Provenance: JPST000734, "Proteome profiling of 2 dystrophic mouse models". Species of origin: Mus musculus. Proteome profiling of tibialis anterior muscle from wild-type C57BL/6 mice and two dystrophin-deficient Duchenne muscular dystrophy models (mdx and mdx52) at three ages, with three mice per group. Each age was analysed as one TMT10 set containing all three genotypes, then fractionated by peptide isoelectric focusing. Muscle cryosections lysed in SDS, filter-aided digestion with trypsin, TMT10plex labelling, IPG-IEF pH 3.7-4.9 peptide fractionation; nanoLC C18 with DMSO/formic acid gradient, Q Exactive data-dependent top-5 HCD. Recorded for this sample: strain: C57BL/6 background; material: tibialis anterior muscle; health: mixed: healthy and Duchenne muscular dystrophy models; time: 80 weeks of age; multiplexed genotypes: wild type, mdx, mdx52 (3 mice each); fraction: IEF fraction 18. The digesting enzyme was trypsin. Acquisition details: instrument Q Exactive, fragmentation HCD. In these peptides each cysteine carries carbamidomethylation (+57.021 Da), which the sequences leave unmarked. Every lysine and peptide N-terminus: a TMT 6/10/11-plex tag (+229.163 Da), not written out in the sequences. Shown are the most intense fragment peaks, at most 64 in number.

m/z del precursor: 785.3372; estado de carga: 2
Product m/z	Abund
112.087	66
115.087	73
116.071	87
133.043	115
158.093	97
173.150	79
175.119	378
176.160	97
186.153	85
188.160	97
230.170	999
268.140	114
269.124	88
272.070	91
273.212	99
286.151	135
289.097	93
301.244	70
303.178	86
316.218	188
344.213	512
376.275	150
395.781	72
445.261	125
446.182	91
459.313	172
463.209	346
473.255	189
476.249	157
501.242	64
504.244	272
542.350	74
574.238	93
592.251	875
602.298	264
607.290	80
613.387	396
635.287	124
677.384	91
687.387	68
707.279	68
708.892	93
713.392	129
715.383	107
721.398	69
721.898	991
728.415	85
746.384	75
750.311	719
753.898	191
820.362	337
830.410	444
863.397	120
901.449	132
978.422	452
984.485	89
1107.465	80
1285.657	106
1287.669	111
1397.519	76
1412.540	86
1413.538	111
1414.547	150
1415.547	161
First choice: NCMDIDECQR
Confidence: 99%
Mods: only the fixed ones
Molecular formula: C57[13C]4H101N18[15N]O23S3
Share of listed intensity explained: 53%
From protein: Fibrillin-1 (Fbn1, Q61554)
Location: 1112-1121
Fragment matches: {"230.170": "tag ion", "592.251": "y4", "750.311": "b4", "344.213": "b1", "978.422": "b6", "175.119": "y1", "463.209": "y3", "820.362": "y6", "504.244": "b2", "316.218": "a1", "476.249": "a2", "286.151": "y2-17", "635.287": "b3", "863.397": "b5", "133.043": "imm(C(cam))", "158.093": "y1-17", "574.238": "y4-18", "289.097": "int. CQ", "446.182": "y3-17", "303.178": "y2", "607.290": "a3", "1107.465": "b7", "707.279": "y5", "112.087": "imm(R-17)"}
Looks chimeric with: NEELDAM(ox)M(ox)K, 2+, precursor 785.89. Ions: y1 376.275, b2 473.255, b3 602.298, b4 715.383, b5 830.410, b6 901.449